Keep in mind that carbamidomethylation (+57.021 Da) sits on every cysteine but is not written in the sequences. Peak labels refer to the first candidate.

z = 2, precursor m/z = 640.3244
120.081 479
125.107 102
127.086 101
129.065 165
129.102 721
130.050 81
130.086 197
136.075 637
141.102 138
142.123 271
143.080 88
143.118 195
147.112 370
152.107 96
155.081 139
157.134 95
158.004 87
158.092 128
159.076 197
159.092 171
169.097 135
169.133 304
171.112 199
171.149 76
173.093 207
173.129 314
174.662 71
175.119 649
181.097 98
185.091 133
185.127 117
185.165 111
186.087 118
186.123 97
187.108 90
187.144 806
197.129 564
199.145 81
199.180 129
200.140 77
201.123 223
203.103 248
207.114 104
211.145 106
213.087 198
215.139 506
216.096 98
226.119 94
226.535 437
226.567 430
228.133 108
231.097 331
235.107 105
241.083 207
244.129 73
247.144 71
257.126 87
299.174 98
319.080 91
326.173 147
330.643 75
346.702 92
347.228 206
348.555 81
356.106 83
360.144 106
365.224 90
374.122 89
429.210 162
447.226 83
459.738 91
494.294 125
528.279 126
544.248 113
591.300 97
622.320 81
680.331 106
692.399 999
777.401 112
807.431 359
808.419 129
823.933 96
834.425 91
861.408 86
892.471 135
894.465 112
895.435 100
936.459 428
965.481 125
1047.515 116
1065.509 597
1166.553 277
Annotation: 120.08: immonium F; 129.10: y1-H2O; 130.09: y1-NH3; 147.11: y1; 187.14: a2; 197.13: b2-H2O; 215.14: b2; 326.17: b3-H2O; 346.70: y6 2+; 347.23: y3; 447.23: internal-PTFT; 494.29: y4; 692.40: y6; 807.43: y7; 936.46: y8; 1065.51: y9; 1166.55: y10
Sequence: LTEEDPTFTVK
Estimated confidence: firm
Other possibilities: n/a
Formula: C57H90N12O21 | Monoisotopic mass: 1278.6343 Da | Precursor error: -0.1 ppm | Cleavages seen: 8 of 10 | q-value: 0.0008 | Observed mass: 1278.634 Da | Residues the ladder does not order: P6-T7, T9-V10

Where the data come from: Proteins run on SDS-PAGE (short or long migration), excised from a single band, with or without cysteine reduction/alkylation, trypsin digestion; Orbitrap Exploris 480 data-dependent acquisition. Digestion of the proteins employed trypsin. The data come from Orbitrap Exploris 480.